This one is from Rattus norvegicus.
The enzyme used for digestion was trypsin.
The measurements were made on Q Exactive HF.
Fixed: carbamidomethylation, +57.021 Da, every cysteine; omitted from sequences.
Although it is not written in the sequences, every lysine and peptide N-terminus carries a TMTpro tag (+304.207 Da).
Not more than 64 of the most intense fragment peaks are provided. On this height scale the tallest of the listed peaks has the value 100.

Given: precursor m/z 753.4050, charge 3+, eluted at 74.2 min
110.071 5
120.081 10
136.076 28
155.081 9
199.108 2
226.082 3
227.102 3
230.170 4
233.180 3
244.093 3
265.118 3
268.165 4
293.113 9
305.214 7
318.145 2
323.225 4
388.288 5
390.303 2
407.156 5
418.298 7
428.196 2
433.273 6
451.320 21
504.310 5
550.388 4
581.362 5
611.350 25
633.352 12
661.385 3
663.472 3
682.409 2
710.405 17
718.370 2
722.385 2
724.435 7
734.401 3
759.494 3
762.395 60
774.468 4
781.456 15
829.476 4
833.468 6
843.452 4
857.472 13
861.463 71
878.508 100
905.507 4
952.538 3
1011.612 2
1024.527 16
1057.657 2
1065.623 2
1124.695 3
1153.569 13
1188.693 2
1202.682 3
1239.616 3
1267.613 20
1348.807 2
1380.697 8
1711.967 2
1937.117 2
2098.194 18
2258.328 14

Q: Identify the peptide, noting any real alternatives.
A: QAEEVYENIPGLCK (99%)

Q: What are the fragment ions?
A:
ion	m/z
y5	878.508
b5	861.463
b4	762.395
Y immonium	136.076
y2	611.350
y1	451.320
b8	1267.613
b6	1024.527
y4	781.456
b7	1153.569
b3	633.352
internal PG	155.081
internal YE	293.113
b9	1380.697
intact tag	305.214
y3	724.435
a5	833.468
b1	433.273
internal YEN	407.156
b2	504.310
internal IPG	268.165
b5-18	843.452
internal EN-18	226.082
a4	734.401
a8	1239.616
internal YE-28	265.118
internal EN	244.093
internal PGLC	428.196

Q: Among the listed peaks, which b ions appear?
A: b1, b2, b3, b4, b5, b6, b7, b8 and b9.

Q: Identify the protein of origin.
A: Ran-binding protein 6 (Ranbp6, D4A634), residues 36 to 49.

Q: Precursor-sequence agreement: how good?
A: Calculation gives m/z 753.4043, hence an error of +1.0 ppm.